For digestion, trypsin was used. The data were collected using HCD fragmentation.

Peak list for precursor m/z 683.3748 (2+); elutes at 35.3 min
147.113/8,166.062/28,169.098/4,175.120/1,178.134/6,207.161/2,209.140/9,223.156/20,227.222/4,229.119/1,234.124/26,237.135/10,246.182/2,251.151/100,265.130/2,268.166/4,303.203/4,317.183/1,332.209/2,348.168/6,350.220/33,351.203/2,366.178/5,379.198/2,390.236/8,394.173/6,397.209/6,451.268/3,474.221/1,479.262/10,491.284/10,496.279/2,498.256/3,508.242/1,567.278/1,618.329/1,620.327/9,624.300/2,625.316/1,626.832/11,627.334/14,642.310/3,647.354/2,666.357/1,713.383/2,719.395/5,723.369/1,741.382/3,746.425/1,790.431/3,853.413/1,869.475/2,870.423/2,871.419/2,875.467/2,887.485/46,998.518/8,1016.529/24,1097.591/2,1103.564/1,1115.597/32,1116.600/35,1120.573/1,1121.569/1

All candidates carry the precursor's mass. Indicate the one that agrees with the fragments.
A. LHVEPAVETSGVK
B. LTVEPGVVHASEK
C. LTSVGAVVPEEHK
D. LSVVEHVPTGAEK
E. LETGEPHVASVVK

Option: A; peptide: LHVEPAVETSGVK. For the b and y ions, the match counts are 19 for A, 2 for B, 2 for C, 2 for D and 4 for E.

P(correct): 99%
Peaks accounted for: 147.11: y1+; 169.10: internal-PA; 209.14: internal-HV-CO; 223.16: a2+; 229.12: internal-VE; 237.14: internal-HV; 246.18: y2+; 251.15: b2+; 268.17: internal-PAV; 303.20: y3+; 332.21: b3-H2O+; 348.17: internal-HVE-H2O; 350.22: b3+; 366.18: internal-HVE; 390.24: y4+; 397.21: internal-VEPA; 451.27: a4+; 479.26: b4+; 491.28: y5+; 498.26: internal-PAVET; 620.33: y6+; 626.83: y12++; 627.33: y12++ isotope; 647.35: b6+; 719.40: y7+; 746.43: b7+; 790.43: y8+; 869.48: y9-H2O+; 875.47: b8+; 887.49: y9+; 998.52: y10-H2O+; 1016.53: y10+; 1097.59: y11-H2O+; 1115.60: y11+; 1116.60: y11+ isotope; 1120.57: b11+; 1121.57: b11+ isotope